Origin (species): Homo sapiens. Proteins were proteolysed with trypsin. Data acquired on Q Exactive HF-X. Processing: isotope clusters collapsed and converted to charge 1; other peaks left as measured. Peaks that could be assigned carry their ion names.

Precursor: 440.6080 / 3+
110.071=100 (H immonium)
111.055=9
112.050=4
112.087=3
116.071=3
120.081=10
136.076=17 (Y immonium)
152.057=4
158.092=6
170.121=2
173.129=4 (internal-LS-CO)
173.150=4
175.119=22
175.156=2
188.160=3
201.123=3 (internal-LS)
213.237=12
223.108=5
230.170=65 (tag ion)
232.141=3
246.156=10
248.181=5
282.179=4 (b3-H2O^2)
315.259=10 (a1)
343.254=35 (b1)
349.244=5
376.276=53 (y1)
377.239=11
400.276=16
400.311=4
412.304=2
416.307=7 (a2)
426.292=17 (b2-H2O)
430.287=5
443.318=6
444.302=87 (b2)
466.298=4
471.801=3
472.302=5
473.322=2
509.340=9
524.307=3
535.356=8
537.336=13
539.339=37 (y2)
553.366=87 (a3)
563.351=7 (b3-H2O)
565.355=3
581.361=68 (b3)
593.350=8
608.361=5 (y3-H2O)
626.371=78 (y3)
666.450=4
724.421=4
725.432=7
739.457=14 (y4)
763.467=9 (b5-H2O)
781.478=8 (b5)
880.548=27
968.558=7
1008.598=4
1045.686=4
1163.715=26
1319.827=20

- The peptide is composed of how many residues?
  Length: 7 residues.

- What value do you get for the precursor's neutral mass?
  (m/z − 1.00728) × 3 = 1318.802 Da.

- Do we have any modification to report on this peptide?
  Yes. To be listed: a TMT 6/10/11-plex tag on the N-terminus and a TMT 6/10/11-plex tag on K7.

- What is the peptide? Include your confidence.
  [TMT6plex]-LTHLSYK[TMT6plex]
How sure: secure, 99%

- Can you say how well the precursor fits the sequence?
  Compared with the calculated m/z (440.6078), the error amounts to +0.5 ppm.